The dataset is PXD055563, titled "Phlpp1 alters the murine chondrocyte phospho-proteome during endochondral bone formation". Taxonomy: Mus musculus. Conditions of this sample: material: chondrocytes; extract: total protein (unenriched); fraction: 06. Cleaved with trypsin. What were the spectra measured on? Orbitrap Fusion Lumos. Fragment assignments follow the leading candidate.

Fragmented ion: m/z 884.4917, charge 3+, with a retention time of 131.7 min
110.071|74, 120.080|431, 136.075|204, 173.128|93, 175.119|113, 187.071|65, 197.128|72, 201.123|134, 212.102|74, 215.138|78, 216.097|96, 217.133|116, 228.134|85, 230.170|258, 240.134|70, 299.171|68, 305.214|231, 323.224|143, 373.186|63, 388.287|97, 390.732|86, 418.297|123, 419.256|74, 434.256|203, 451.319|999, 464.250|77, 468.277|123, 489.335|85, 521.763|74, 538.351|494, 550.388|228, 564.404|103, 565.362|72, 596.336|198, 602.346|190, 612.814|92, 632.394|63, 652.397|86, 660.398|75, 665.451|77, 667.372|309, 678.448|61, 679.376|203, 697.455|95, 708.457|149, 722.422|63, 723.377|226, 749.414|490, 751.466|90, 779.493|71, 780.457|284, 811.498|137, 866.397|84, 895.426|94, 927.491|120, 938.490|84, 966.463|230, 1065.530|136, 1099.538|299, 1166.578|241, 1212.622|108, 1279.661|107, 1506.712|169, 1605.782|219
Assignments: 451.319 y1 +K(tmtpro), 550.388 y2 +V, 697.455 y3 +F, 811.498 y4 +N, 468.277 b1 +(tmtpro)-Y, 596.336 b2 +Q, 667.372 b3 +A, 780.457 b4 +L, 927.491 b5 +M(ox), 1099.538 b7 +DG, 1212.622 b8 +L, 120.080 F immonium, 136.075 Y immonium, 305.214 whole tag
Peptide call: (tmtpro)-YQALM(ox)DGLSLDSLLNFVK(tmtpro)
Confidence: almost certain, 99%
Modifications: a TMTpro tag on the N-terminus, oxidation on M5 and a TMTpro tag on K18 | Theoretical neutral mass: 2650.4537 Da | Precursor mass error: -0.2 ppm | Intensity explained: 37% | Source protein: Nardilysin (Nrdc, Q8BHG1) | Location: 843-860 | Species: Mus musculus | Order taken from the database: D6-G7, S9-L14